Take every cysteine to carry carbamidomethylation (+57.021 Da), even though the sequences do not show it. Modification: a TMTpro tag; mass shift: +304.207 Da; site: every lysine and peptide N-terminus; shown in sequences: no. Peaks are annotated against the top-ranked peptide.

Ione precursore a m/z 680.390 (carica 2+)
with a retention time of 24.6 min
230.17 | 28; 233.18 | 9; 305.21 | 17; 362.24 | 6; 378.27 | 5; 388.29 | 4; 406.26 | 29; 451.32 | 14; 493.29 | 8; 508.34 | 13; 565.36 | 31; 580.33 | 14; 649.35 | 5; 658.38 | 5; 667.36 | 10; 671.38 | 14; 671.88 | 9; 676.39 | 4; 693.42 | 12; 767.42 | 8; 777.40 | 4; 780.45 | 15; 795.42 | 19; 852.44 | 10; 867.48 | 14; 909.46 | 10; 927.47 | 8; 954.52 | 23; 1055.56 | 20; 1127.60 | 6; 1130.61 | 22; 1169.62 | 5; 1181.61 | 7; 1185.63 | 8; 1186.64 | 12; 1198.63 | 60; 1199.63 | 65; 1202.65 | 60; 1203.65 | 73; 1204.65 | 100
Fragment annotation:
305.21: intact tag
378.27: a1
406.26: b1
451.32: y1
493.29: b2
508.34: y2
565.36: y3
580.33: b3
649.35: b4-H2O
667.36: b4
671.38: prec-H2O++
671.88: prec-NH3++
676.39: y4-NH3
693.42: y4
767.42: a5
777.40: b5-H2O
780.45: y5
795.42: b5
852.44: b6
867.48: y6
909.46: b7
954.52: y7
ID: TSSSQGGK
Chance of being right: 0.99
Modified residues: only the fixed ones
Cleavages seen: 7 of 7
Protein match: Succinate dehydrogenase assembly factor 4, mitochondrial (SDHAF4, Q5VUM1)
Residues: 33-40
Organism: Homo sapiens
Residues the ladder does not order: none

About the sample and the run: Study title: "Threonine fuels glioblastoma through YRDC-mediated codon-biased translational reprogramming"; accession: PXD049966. This sample is of Homo sapiens origin. Sample details: strain: GSC456; material: glioblastoma stem cells; health: glioblastoma; fraction: 04. Proteins were cut into peptides with trypsin. The mass spectrometer used was Orbitrap Fusion Lumos, with HCD as the fragmentation method.